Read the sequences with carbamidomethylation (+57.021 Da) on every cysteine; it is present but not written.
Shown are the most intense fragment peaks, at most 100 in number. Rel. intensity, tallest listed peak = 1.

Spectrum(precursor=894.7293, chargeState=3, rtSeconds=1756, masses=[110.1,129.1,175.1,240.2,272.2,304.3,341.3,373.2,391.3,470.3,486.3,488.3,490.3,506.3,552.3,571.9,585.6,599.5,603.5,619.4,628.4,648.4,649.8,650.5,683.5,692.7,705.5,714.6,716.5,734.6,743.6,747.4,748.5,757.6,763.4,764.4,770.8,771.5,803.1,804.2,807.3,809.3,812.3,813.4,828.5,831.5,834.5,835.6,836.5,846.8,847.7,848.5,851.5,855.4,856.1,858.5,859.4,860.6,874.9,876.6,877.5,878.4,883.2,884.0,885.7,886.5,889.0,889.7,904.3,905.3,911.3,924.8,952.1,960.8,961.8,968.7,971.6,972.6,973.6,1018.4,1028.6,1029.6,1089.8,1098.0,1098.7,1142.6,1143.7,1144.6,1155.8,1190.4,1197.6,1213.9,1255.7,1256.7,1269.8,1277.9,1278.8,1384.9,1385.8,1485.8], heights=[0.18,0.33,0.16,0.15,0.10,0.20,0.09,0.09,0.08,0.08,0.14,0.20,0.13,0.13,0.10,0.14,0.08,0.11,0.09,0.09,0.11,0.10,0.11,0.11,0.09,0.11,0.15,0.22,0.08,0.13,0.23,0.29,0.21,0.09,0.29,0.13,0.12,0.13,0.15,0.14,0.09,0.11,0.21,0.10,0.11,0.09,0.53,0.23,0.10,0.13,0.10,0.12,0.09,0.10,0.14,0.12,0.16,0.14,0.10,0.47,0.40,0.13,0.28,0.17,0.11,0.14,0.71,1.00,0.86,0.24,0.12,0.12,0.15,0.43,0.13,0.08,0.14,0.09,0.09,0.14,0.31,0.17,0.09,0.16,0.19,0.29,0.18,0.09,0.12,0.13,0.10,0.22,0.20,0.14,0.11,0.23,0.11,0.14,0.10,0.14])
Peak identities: y1 +R (175.1), y2 +E (304.3), y4 +GE (490.3), y5 +L (603.5), y7 +GS (747.4), y8 +S (834.5), y9 +H (971.6), y9^2+ (486.3), y10 +G (1028.6), y11 +N (1142.6), y12 +L (1255.7), y12^2+ (628.4), y14 +TE (1485.8), y14^2+ (743.6), y15^2+ +H (812.3), y17^2+ +PS (904.3), y18^2+ +L (960.8), y20^2+ +CD (1098.0), y21^2+ +D (1155.8), y23^2+ +ED (1277.9), b3 +KED (373.2), b4 +D (488.3), b5 +C (648.4), b6 +D (763.4), b7 +L (876.6), b10 +PSH (1197.6), b10^2+ (599.5), b12^2+ +TE (714.6), b17^2+ (968.7), b4-H2O (470.3), b7-NH3 (859.4), b12-H2O^2+ (705.5), prec-H2O^3+ (889.0), H immonium (110.1), b6 iso1 (764.4), y8 iso1 (835.6), y9 iso1 (972.6), y10 iso1 (1029.6), y11 iso1 (1143.7), y12 iso1 (1256.7)
Candidates:
1) KEDDCDLPSHTELNGHSGSLGEER [0.99]
Modifications: only the fixed ones
Chemical formula: C107H168N34O45S
Monoisotopic mass: 2681.1624 Da
Explained intensity: 50%
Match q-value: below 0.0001
Source protein: Uncharacterized protein (TGME49_272520, S8F506)
Position in protein: 237-260
Organism: Toxoplasma gondii
Order not shown by the fragments: E2-D3, P8-S9, T11-E12, G18-S19, G21-E22

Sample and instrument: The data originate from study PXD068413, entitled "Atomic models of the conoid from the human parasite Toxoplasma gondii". The biological material was derived from Toxoplasma gondii. The peptides result from digestion with trypsin. Instrument used: Orbitrap Eclipse. The fragment scans are low resolution (about ±0.5 m/z).